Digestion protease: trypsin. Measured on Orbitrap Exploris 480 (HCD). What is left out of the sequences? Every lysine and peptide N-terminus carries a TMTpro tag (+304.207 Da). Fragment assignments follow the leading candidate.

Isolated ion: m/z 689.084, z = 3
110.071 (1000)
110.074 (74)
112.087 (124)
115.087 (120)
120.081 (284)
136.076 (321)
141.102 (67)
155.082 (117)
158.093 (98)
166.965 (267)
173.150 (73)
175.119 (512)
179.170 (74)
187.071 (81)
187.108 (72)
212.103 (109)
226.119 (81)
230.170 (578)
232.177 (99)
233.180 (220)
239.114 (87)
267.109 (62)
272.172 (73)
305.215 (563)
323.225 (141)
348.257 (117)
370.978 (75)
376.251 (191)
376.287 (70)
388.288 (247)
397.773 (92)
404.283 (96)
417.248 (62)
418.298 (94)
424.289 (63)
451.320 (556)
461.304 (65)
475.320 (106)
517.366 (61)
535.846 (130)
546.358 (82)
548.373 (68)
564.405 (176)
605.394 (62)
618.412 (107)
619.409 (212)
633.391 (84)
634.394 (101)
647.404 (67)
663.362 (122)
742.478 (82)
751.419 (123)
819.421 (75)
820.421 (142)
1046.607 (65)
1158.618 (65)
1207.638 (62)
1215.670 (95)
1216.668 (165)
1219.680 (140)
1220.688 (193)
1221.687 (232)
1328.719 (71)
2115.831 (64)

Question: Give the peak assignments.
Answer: y1 at 451.320; y2 at 564.405; y7 at 1158.618; y9 at 1328.719; b2^2 at 397.773; b4^2 at 535.846; b8^2 at 751.419; immonium Y at 136.076; tag ion at 305.215

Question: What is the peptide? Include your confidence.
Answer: KGLYMANDLK (secure, 99%)